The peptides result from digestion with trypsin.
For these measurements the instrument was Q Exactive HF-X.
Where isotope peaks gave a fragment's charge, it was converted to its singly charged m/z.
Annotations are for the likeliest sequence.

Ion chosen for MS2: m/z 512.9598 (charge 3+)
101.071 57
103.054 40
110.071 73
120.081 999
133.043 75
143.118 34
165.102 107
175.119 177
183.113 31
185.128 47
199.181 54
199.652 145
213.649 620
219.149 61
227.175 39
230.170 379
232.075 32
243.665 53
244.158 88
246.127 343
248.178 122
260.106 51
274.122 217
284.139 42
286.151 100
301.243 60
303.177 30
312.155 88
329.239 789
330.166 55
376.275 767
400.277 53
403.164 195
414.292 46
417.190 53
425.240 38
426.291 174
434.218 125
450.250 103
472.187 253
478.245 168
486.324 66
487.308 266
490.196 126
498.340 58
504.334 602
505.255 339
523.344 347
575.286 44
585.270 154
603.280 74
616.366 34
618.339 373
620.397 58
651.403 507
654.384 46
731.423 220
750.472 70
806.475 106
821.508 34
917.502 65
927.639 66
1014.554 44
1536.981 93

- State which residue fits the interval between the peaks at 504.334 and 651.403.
  Taking the difference yields 147.069, in agreement with phenylalanine (F), residue mass 147.068.

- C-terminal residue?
  Lysine (K)

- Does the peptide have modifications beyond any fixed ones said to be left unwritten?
  Yes. To be listed: carbamidomethylation on C1 and a TMT 6/10/11-plex tag on K11.

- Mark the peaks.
  * 376.275 = y1
* 504.334 = y2
* 651.403 = y3
* 750.472 = y4
* 821.508 = y5
* 274.122 = b2
* 403.164 = b3
* 490.196 = b4
* 603.280 = b5
* 486.324 = y2-H2O
* 487.308 = y2-NH3
* 244.158 = y2-NH3^2+
* 472.187 = b4-H2O
* 585.270 = b5-H2O
* 133.043 = a1
* 246.127 = a2
* 575.286 = a5
* 185.128 = internal IA
* 199.181 = internal LI-CO
* 227.175 = internal LI
* 312.155 = internal IES-H2O
* 330.166 = internal IES
* 101.071 = Q immonium
* 120.081 = F immonium
* 230.170 = intact tag

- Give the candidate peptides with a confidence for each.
  C(cam)IESLIAVFQK(tmt), 99%